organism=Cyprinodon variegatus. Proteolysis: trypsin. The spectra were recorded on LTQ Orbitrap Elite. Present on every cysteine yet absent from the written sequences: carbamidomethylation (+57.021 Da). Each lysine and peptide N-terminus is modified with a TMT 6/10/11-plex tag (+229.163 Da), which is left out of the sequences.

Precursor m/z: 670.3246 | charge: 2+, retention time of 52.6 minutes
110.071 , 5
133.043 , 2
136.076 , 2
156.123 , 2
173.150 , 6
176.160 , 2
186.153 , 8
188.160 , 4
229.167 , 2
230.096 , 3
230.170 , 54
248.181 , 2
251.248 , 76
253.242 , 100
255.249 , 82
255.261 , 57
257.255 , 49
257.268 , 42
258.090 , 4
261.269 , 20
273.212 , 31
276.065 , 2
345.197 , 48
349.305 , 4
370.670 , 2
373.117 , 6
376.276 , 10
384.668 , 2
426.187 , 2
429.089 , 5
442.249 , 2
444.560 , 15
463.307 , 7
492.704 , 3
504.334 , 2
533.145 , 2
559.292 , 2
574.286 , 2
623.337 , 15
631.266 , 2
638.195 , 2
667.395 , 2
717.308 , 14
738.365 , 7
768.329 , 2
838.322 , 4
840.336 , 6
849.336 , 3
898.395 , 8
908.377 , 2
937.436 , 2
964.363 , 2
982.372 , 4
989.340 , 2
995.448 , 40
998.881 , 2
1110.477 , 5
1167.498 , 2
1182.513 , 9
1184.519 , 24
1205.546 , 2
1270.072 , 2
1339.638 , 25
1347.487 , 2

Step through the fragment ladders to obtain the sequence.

Precursor neutral mass is 1338.635 Da (m/z 670.3246, charge state 2+).

y series, C-terminal residue first, counted from water plus a proton (19.018):
y1 376.276: +357.258 = K(+229.16)
y2 463.307: +87.031 = S
y3 623.337: +160.030 = C(+57.02)
y4 738.365: +115.028 = D
y5 898.395: +160.030 = C(+57.02)
y6 995.448: +97.053 = P
Delta mass, final y ion to intact peptide (MH+): 344.19 = D with the terminal +229.16

b ladder, read from the N-terminal end, beginning with a proton (1.007):
b1 345.197: +344.190 = D with the terminal +229.16
b2 442.249: +97.052 = P
b4 717.308: +275.059 = a gap that could be C(+57.02) + D
b6 964.363: +247.055 = a gap that could be C(+57.02) + S
From the last b ion to the whole peptide (MH+ - H2O): 357.27 = K(+229.16)

It matches DPCDCSK, which is 1338.631 Da by calculation.

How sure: 0.99
Annotated peaks:
- 230.170: cleaved tag
- 345.197: b1
- 995.448: y6
- 1339.638: parent
- 623.337: y3
- 717.308: b4
- 376.276: y1
- 898.395: y5
- 738.365: y4
- 463.307: y2
- 964.363: b6
- 574.286: a3
- 442.249: b2
- 133.043: imm. C(cam)